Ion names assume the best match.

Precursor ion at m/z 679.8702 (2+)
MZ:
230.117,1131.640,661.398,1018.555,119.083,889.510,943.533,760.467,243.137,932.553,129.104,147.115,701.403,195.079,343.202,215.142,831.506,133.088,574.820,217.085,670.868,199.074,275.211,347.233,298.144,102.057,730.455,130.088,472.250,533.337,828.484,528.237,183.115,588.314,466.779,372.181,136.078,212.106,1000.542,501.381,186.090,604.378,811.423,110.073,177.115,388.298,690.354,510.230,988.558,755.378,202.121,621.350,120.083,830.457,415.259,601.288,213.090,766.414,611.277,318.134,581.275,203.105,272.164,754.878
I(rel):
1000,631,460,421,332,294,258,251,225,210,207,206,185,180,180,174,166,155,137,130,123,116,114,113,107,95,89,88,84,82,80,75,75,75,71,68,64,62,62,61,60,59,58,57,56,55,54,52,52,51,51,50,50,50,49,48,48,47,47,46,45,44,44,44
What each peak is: E immonium (102.057); y1-H2O (129.104); y1-NH3 (130.088); y1 (147.115); a2 (183.115); y2 (275.211); b3 (298.144); y3 (388.298); y8++ (466.779); y4 (501.381); b5-H2O (510.230); b5 (528.237); y10++ (574.820); b6-H2O (611.277); parent-H2O++ (670.868); y6 (730.455); y7 (831.506); y8 (932.553)
Suggested sequence: [-17.0265]-QVSETTNDLLKK
Probability correct: 99%
Alternative assignments: none in contention
Mods: cyclisation to pyroglutamate on the N-terminus
Formula: C58H99N15O22
Cleavages seen: 9 of 11
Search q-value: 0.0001
Order not fixed by the main ion series: Q1-V2, N7-D8

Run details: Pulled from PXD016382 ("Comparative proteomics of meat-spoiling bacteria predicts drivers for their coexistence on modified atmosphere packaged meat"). The sample: material: bacterial cells; medium: meat simulation medium; time: exponential growth phase. The digesting enzyme was trypsin. Spectra were recorded on Q Exactive HF-X using HCD fragmentation.